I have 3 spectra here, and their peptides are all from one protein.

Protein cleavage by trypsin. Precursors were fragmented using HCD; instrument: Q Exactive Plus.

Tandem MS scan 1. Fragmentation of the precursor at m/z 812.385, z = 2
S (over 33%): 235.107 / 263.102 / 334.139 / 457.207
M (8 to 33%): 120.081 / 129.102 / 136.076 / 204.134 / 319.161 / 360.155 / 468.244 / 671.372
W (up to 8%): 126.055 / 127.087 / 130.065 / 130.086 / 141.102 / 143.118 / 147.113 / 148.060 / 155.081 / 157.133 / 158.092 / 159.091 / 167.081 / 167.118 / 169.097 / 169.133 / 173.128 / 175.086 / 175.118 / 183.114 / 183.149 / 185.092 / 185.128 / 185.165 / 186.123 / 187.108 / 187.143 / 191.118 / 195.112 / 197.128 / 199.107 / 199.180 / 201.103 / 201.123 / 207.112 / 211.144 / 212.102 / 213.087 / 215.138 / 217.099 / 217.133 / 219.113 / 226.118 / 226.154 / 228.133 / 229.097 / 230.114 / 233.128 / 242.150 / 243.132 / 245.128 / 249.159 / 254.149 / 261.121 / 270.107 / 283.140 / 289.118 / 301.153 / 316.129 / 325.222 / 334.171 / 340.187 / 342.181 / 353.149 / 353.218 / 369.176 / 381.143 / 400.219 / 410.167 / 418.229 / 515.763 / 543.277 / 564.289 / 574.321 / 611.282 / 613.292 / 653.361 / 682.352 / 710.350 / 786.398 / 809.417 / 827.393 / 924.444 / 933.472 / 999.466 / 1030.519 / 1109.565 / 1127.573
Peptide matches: {"DFAYPPFDPGVVDGK": "secure"}
Fragment assignments: 263.10 = b2; 235.11 = a2; 334.14 = b3; 457.21 = internal PPFD; 671.37 = y7; 136.08 = imm Y; 204.13 = y2; 120.08 = imm F; 129.10 = y1-H2O; 360.16 = internal PFD; 468.24 = internal PGVVD; 319.16 = y3; 254.15 = internal PGV; 1127.57 = y11; 217.13 = internal PF-CO; 564.29 = y11++; 147.11 = y1; 186.12 = y2-H2O; 418.23 = y4; 155.08 = internal PG; 653.36 = y7-H2O; 213.09 = internal DP; 353.22 = internal PGVV; 130.09 = y1-NH3; 342.18 = internal PPF; 245.13 = internal PF; 1030.52 = y10; 233.13 = internal YP-CO; 187.11 = y2-NH3; 369.18 = internal DPGV; 195.11 = internal PP; 786.40 = y8; 515.76 = y10++; 261.12 = internal YP; 191.12 = internal FA-CO; 316.13 = b3-H2O; 611.28 = internal PPFDPG; 219.11 = internal FA; 185.09 = internal DP-CO; 933.47 = y9; 574.32 = y6; 167.12 = internal PP-CO; 301.15 = y3-H2O; 270.11 = internal DPG; 400.22 = y4-H2O; 1109.57 = y11-H2O; 127.09 = internal PG-CO

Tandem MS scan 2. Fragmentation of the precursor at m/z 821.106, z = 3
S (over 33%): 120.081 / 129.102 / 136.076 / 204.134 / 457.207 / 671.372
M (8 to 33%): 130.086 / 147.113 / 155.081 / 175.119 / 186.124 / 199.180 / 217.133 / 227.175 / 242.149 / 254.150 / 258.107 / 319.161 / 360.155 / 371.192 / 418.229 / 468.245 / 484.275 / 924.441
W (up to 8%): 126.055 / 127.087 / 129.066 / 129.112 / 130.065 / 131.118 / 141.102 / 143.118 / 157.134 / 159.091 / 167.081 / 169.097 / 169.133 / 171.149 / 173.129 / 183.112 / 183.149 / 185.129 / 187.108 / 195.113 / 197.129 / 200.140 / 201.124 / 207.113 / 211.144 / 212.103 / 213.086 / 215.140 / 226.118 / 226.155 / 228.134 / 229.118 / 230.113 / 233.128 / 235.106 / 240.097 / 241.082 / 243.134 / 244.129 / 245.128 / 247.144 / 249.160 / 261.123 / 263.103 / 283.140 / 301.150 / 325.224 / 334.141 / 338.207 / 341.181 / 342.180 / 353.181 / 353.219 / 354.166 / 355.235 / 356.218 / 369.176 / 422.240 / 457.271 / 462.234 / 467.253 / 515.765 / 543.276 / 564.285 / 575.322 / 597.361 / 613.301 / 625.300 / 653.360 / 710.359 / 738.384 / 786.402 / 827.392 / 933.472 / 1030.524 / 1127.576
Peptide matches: {"LLQEILKDFAYPPFDPGVVDGK": "secure"}
Fragment assignments: 136.08 = imm Y; 204.13 = y2; 457.21 = internal PPFD; 129.10 = y1-H2O; 671.37 = y7; 120.08 = imm F; 360.16 = internal PFD; 468.25 = internal PGVVD; 319.16 = y3; 199.18 = a2; 254.15 = internal PGV; 217.13 = internal PF-CO; 147.11 = y1; 186.12 = y2-H2O; 130.09 = y1-NH3; 484.28 = b4; 227.18 = b2; 258.11 = internal QE; 155.08 = internal PG; 242.15 = internal LQ; 371.19 = internal LQE; 418.23 = y4; 245.13 = internal PF; 1127.58 = y11; 235.11 = internal AY; 263.10 = internal DF; 353.22 = internal PGVV; 334.14 = internal DFA; 1030.52 = y10; 342.18 = internal PPF; 233.13 = internal YP-CO; 564.29 = y11++; 187.11 = y2-NH3; 597.36 = b5; 467.25 = b4-NH3; 244.13 = internal KD; 653.36 = y7-H2O; 243.13 = internal EI; 240.10 = internal QE-H2O; 786.40 = y8; 933.47 = y9; 369.18 = internal DPGV; 215.14 = internal EI-CO; 356.22 = internal EIL; 213.09 = internal DP; 613.30 = internal PFDPGV; 195.11 = internal PP; 301.15 = y3-H2O; 462.23 = internal KDFA; 207.11 = internal AY-CO; 261.12 = internal YP; 230.11 = internal QE-CO; 355.24 = b3; 353.18 = internal LQE-H2O; 338.21 = b3-NH3; 127.09 = internal PG-CO; 515.77 = y10++

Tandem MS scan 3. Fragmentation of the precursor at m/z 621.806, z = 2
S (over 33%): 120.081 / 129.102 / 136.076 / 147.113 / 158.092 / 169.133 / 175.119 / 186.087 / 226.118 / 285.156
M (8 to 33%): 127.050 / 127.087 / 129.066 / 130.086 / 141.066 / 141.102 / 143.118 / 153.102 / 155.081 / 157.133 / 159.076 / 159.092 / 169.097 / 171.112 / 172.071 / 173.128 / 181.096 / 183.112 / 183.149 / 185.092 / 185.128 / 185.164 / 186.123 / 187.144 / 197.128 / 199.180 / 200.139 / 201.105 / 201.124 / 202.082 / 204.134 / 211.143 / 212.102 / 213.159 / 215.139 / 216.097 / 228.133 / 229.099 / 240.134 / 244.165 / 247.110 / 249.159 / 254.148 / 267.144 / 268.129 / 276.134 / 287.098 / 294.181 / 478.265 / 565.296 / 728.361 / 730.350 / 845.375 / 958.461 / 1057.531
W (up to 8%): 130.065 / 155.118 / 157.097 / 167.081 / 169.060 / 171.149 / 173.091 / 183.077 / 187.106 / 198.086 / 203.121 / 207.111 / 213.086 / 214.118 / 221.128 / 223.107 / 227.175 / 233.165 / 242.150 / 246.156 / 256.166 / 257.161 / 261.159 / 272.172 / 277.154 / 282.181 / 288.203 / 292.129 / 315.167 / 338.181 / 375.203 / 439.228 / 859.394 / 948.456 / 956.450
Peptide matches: {"NAVIDYQTYR": "probable"}
Fragment assignments: 136.08 = imm Y; 175.12 = y1; 158.09 = a2; 285.16 = b3; 186.09 = b2; 730.35 = y5; 268.13 = b3-NH3; 958.46 = y7; 845.38 = y6; 267.14 = b3-H2O; 1057.53 = y8; 338.18 = y2; 257.16 = a3; 169.06 = b2-NH3; 439.23 = y3

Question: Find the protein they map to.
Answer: Peptidoglycan-binding domain 1 protein (BN381_40045, R4Z550, Candidatus Neomicrothrix).

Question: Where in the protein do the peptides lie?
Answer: NAVIDYQTYR (41-50), LLQEILKDFAYPPFDPGVVDGK (92-113), DFAYPPFDPGVVDGK (99-113).

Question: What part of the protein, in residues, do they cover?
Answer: 32 of 147 residues (22%).